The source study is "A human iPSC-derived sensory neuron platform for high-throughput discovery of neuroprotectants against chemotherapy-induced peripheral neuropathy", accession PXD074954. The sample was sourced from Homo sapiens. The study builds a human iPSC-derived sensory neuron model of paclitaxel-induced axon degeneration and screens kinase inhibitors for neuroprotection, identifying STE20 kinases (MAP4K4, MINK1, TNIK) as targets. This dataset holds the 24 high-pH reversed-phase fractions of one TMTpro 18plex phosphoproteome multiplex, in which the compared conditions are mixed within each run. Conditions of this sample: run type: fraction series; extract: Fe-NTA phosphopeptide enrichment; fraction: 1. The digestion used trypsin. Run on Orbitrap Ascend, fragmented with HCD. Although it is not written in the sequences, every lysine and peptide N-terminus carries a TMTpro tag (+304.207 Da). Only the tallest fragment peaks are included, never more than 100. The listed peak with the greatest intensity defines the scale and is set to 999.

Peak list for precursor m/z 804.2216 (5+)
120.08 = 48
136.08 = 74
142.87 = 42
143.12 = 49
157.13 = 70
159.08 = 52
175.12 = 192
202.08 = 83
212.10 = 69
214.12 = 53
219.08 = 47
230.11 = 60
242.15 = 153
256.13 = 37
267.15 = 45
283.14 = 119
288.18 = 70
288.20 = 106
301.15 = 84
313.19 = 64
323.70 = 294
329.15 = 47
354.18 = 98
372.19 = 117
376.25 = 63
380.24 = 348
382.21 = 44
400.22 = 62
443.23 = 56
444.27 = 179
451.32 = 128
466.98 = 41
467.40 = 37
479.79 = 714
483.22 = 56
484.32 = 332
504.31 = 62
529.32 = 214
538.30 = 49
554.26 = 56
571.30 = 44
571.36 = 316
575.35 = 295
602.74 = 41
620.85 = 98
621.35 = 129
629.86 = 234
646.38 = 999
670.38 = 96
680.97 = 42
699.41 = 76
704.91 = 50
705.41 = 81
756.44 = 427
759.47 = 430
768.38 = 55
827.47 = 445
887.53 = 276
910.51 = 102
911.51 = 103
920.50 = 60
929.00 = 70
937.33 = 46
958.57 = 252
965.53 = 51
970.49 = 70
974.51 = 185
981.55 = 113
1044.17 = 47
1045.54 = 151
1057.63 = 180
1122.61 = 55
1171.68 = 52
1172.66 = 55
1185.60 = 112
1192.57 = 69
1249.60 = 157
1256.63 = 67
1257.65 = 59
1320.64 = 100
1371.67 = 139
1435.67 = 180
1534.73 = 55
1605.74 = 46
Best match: AQAALQAVNSVQSGNLALAASAAAVDAGM[Oxidation]AM[Oxidation]AGQSPVLR (confidence 99%)
Modified residues: oxidation on M29 and oxidation on M31 | Chemical formula: C162[13C]7H287N49[15N]2O57S2 | Precursor mass error: -0.7 ppm | Bonds covered: 23 of 38 | From protein: Polypyrimidine tract-binding protein 1 (PTBP1, P26599) | Observed mass: 4016.072 Da | Residues the ladder does not order: S10-A24, P36-V37
Fragment ions:
b4 646.38
y8 827.47
b5 759.47
y7 756.44
y4 484.32
y5 571.36
b3 575.35
b6 887.53
b7 958.57
y1 175.12
y9 974.51
y14 1435.67
b8 1057.63
y12 1249.60
int. LQ 242.15
y10 1045.54
y29-NH3 2+ 1371.67
int. VNS-H2O 283.14
int. AVNS 372.19
y10-CH4SO 981.55
y25-H2O 2+ 1185.60
y2 288.20
y9-CH4SO isotope 911.51
y9-CH4SO 910.51
y13 1320.64
int. VNS 301.15
int. NS 202.08
y6 699.41
y11 1192.57
int. AAS-H2O 212.10
int. ALQ 313.19
b1 376.25
b2 504.31
int. VNSV 400.22
int. AAS 230.11
y15 1534.73
int. VN 214.12
b9 1171.68
int. AS 159.08
int. M[Oxidation]A 219.08